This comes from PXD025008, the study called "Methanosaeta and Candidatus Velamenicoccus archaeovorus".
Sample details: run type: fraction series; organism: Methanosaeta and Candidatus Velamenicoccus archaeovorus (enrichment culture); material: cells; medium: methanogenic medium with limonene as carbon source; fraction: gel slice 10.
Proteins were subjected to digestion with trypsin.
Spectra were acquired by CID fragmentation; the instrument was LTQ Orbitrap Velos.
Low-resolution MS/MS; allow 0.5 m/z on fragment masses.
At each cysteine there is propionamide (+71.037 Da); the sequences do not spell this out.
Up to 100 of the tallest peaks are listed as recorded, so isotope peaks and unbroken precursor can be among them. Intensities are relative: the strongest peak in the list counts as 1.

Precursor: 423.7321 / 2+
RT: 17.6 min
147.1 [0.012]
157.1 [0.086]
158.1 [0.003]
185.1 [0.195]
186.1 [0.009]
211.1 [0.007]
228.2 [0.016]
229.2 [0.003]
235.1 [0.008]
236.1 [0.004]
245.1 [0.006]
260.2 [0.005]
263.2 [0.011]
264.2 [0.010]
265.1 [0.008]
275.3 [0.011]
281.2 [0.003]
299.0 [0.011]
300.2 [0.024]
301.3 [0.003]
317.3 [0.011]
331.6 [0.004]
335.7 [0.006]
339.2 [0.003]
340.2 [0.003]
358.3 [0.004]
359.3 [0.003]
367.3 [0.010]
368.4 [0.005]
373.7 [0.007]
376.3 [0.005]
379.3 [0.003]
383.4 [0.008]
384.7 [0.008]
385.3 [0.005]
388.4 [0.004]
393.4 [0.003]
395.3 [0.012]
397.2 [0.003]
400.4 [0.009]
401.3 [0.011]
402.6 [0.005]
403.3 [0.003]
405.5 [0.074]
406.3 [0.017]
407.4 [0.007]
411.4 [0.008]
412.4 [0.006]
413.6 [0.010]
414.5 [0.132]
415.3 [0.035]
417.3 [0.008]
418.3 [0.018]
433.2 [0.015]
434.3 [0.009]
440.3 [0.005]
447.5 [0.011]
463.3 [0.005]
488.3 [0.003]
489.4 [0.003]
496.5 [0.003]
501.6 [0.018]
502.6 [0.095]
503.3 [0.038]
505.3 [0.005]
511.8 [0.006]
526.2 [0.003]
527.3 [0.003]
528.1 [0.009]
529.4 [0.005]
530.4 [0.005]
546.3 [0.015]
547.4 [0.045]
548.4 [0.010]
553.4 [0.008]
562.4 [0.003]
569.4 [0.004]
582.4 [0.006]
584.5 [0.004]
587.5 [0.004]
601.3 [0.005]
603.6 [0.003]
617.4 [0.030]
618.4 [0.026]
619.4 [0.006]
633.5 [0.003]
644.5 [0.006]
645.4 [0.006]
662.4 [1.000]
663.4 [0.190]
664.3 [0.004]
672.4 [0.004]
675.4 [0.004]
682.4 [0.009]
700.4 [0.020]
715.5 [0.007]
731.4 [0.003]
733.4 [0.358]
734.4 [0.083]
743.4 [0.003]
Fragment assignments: 547.4: y5; 662.4: y6; 733.4: y7; 185.1: b2; 157.1: a2; 414.5: precursor-H2O 2+; 548.4: y5 isotope; 663.4: y6 isotope; 734.4: y7 isotope
First choice: IADETGIK 99%
PTMs: none
Mass error: +0.2 ppm
Explained intensity: 70%
Bonds covered: 3 of 7
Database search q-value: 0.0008
Measured neutral mass: 845.450 Da
Stretches of unproven order: E4-K8